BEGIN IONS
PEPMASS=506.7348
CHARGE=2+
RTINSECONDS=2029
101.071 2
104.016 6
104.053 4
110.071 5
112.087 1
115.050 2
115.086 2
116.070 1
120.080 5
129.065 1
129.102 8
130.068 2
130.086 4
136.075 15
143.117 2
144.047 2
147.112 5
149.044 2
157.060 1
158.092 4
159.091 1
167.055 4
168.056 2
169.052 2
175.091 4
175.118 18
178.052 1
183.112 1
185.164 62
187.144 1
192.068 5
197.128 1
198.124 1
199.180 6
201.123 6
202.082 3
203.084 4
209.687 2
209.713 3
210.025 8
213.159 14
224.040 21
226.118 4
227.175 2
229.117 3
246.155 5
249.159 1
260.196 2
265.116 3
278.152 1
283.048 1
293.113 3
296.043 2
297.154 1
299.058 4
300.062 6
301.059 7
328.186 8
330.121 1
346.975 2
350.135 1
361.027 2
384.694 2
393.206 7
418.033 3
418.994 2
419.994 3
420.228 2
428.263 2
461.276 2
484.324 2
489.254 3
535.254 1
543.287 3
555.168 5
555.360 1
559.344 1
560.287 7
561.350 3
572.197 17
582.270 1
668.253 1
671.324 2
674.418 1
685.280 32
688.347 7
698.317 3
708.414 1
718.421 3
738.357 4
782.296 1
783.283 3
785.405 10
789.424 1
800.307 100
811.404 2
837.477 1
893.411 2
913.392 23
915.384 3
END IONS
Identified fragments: 136.075 (imm Y), 159.091 (imm W), 185.164 (a2), 201.123 (internal LD-CO), 213.159 (b2), 229.117 (internal LD), 265.116 (internal TY), 328.186 (b3), 685.280 (y5), 782.296 (y6-H2O), 800.307 (y6), 913.392 (y7)
Rank 1: VLDTYTWD
Confidence: uncertain, 60%
Precursor neutral mass: 1011.455 Da

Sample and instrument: The peptides come from proteins digested with trypsin. Spectrometer: Q Exactive HF.